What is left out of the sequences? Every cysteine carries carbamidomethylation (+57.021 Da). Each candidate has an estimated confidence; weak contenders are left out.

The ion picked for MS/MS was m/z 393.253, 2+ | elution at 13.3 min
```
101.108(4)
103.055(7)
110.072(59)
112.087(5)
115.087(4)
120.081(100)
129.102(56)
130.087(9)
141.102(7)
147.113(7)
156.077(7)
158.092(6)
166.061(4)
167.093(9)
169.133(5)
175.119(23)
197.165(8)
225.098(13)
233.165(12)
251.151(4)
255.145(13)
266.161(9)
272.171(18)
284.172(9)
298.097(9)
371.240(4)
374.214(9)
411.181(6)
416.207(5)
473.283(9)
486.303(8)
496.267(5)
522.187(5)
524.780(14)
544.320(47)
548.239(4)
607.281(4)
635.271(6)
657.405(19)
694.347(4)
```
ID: KIAVGAAR
Probability: 99%
Chemical formula: C34H64N12O9
Monoisotopic mass: 784.4919 Da
Cleavages seen: 5 of 7
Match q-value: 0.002
Neutral mass: 784.491 Da
Peptide ends: one end was not made by the enzyme
Interpreted peaks: 175.119 = y1, 374.214 = y4, 473.283 = y5, 544.320 = y6, 657.405 = y7, 158.092 = y1-NH3, 101.108 = a1, 112.087 = immonium R-NH3

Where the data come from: Sample from Arabidopsis thaliana. Experimental condition: material: immunoprecipitated protein; extract: immunoprecipitation, tryptic digest. Digestion was done with trypsin. Measured on Q Exactive HF (HCD).